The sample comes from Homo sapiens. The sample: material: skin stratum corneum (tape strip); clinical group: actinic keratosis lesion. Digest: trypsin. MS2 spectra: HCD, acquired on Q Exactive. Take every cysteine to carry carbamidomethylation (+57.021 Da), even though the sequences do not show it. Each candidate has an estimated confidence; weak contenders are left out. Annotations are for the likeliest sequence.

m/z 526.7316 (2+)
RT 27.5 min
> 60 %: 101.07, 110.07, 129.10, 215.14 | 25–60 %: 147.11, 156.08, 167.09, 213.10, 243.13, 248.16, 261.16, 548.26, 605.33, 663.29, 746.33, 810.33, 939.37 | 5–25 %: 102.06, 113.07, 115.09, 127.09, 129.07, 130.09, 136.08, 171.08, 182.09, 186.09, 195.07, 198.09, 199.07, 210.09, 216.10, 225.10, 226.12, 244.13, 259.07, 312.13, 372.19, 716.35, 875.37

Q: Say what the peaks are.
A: y1+ +K = 147.11, y2+ +N = 261.16, y5+ +GTE = 548.26, y6+ +D = 663.29, y7+ +M[+15.9949] = 810.33, y8+ +E = 939.37, b2+ +IE = 243.13, y1-H2O+ = 129.10, y1-NH3+ = 130.09, y2-NH3+ = 244.13, y3-H2O+ = 372.19, y7-CH4SO+ = 746.33, y8-CH4SO+ = 875.37, a2+ = 215.14, imm(E) = 102.06

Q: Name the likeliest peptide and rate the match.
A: IEM[+15.9949]DGTENK
How sure: high
Could also be: none found

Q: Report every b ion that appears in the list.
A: b2.